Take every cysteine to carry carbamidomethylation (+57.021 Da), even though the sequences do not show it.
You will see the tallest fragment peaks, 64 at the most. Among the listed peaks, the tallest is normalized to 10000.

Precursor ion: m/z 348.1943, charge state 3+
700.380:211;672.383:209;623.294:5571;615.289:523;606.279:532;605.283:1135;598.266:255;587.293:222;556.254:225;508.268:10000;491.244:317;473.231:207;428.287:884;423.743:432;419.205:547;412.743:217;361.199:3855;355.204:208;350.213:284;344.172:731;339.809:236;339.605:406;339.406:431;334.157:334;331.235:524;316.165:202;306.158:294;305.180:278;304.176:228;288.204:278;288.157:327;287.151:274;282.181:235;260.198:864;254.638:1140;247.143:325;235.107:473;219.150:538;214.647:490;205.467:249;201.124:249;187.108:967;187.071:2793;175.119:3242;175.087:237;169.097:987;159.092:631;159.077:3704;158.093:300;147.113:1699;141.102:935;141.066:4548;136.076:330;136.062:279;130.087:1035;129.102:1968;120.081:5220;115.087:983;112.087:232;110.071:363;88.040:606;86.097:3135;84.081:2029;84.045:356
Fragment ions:
147.113 → y1 +K
260.198 → y2 +L
331.235 → y3 +A
428.287 → y4 +P
214.647 → y4++
350.213 → y6++ +RD
423.743 → y7++ +F
615.289 → b5
129.102 → y1-H2O
130.087 → y1-NH3
598.266 → b5-NH3
169.097 → a2
316.165 → a3
587.293 → a5
282.181 → internal PAL
419.205 → internal FRD
84.081 → imm(K-NH3)
86.097 → imm(L/I)
88.040 → imm(D)
112.087 → imm(R-NH3)
120.081 → imm(F)
Possible peptides:
1. D[Dehydrated]VFRDPALK 70%
Observed mass: 1041.561 Da

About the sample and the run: Material from Homo sapiens was analysed. The study examines how H3.3K27M oncohistones drive CREB5/ID1 expression to sustain stem-like states in diffuse intrinsic pontine glioma (DIPG) cells, and how CREB5 works with the chromatin remodeler BRG1. This dataset is an anti-Flag immunoprecipitation mass spectrometry experiment in DIPG cells, comparing a Flag-tagged bait with an empty vector control. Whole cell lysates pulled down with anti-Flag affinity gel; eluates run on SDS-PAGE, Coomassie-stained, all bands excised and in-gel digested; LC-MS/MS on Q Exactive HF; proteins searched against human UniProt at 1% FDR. Conditions of this sample: material: cells; extract: anti-Flag immunoprecipitation. For digestion, trypsin was used. Acquisition details: instrument Q Exactive HF, fragmentation HCD.